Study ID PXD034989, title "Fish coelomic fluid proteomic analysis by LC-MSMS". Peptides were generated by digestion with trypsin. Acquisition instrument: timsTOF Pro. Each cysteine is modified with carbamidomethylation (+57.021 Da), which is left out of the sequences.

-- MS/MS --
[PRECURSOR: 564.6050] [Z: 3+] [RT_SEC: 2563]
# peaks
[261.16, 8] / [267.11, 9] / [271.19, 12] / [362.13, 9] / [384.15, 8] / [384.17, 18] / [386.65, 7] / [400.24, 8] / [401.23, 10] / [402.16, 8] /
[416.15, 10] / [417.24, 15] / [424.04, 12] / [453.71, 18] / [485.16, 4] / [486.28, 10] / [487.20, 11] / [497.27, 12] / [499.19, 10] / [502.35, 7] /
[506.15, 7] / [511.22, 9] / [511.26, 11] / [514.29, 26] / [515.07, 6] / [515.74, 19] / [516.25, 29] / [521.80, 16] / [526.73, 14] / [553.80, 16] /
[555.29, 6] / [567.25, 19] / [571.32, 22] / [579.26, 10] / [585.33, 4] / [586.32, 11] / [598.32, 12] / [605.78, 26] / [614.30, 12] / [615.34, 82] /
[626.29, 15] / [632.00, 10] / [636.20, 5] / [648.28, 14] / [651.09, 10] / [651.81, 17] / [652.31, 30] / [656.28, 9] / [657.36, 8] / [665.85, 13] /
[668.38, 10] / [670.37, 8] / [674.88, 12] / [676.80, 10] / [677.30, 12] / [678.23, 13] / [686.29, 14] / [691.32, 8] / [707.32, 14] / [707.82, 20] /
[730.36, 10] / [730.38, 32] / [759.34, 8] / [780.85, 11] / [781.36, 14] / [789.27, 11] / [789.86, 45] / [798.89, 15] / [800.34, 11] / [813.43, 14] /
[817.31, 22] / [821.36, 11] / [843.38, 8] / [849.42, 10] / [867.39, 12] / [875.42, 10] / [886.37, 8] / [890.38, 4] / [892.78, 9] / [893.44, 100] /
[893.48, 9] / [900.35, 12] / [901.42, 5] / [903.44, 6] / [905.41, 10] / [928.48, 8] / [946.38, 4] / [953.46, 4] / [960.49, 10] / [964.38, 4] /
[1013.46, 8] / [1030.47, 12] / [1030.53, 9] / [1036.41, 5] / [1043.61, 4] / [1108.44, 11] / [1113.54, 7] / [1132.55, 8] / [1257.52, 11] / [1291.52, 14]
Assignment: IFEGNTHYDTPEIR 0.50; or IFEGNTHYDTPELR 0.50
Mass alone cannot separate the I and L versions.
Peak identities for the first candidate: b2 = 261.16; int(EGNT) = 402.16; y3 = 417.24; y4-NH3 = 497.27; y4 = 514.29; y8++ = 515.74; y5-NH3 = 598.32; y10-H2O++ = 614.30; y5 = 615.34; y11++ = 651.81; y12-H2O++ = 707.32; y12-NH3++ = 707.82; y6 = 730.38; b13++ = 759.34; y13-H2O++ = 780.85; b7-H2O = 781.36; y13++ = 789.86; y7-H2O = 875.42; y7 = 893.44; y8-NH3 = 1013.46; y9-H2O = 1113.54